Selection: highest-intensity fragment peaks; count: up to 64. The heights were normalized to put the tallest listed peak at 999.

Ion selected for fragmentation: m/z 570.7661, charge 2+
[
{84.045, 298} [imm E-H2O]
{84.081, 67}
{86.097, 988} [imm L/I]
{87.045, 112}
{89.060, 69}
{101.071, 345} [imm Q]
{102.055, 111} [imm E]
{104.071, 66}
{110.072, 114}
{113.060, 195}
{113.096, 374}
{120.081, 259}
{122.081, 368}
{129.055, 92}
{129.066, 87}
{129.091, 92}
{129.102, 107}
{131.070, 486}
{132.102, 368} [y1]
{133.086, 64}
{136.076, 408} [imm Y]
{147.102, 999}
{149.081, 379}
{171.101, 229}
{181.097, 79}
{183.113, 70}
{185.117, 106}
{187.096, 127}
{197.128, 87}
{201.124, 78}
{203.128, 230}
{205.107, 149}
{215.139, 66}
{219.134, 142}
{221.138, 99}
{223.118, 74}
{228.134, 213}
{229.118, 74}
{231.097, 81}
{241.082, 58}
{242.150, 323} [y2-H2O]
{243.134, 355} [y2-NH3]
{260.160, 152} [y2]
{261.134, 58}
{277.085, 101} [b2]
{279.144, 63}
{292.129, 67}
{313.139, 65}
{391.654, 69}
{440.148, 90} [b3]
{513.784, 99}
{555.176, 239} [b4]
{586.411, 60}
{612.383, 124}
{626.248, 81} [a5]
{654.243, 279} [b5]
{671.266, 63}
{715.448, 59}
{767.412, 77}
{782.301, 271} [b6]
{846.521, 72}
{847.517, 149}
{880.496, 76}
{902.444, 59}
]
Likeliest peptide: M[Oxidation]EYDVQVQL (near certain)
Chemical formula: C49H77N11O18S
Precursor mass error: +0.7 ppm
Share of listed intensity explained: 38%
Backbone bonds with an ion: 7 of 8
Source protein: E3 ubiquitin-protein ligase RFWD3 (RFWD3, Q6PCD5)
Order not fixed by the main ion series: M1-E2

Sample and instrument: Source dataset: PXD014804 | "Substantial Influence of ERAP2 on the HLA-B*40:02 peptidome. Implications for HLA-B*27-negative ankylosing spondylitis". organism=Homo sapiens. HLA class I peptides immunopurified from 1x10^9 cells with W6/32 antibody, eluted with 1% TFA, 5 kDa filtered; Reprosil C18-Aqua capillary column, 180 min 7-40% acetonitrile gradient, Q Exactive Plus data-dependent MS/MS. Sample details: strain: HMy2.C1R transfected with HLA-B*40:02; material: B lymphoblastoid cells; extract: HLA class I-bound peptides (W6/32 immunoaffinity, acid elution). Data were acquired on peptides that had not been treated with a protease. Acquired with HCD fragmentation.